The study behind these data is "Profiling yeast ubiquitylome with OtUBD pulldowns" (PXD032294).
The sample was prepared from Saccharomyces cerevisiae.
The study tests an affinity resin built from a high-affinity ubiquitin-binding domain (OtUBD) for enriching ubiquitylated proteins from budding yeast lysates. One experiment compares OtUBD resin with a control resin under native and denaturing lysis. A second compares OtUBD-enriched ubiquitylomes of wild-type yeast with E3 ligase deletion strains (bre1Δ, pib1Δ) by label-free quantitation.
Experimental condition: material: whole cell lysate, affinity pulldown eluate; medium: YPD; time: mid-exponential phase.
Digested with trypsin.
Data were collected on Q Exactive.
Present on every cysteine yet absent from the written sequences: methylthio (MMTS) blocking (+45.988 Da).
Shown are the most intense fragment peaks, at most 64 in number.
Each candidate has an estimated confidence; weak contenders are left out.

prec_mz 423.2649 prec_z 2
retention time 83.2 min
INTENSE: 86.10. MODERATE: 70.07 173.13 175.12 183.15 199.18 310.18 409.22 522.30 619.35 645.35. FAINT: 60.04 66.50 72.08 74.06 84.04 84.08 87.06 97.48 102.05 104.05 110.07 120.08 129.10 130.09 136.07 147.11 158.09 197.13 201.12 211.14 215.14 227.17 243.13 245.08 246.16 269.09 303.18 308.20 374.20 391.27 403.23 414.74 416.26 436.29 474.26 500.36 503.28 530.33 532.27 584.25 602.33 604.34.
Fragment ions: 70.07 is Imm-P, 86.10 is Imm-L/I, 136.07 is Imm-Y, 158.09 is y1-NH3, 175.12 is y1, 183.15 is internal LP-CO, 199.18 is a2, 211.14 is internal LP, 227.17 is b2, 246.16 is y2, 310.18 is y5++, 409.22 is y3, 522.30 is y4, 602.33 is y5-NH3, 619.35 is y5
Best match: ILPLYAR
Posterior probability: 99%
Modified residues: none
Elemental formula: C41H68N10O9
Explained intensity: 61%
Protein match: Proteasome component ECM29 (ECM29, P38737)
Location: 1654-1660
Protein's organism: Saccharomyces cerevisiae
Order taken from the database: none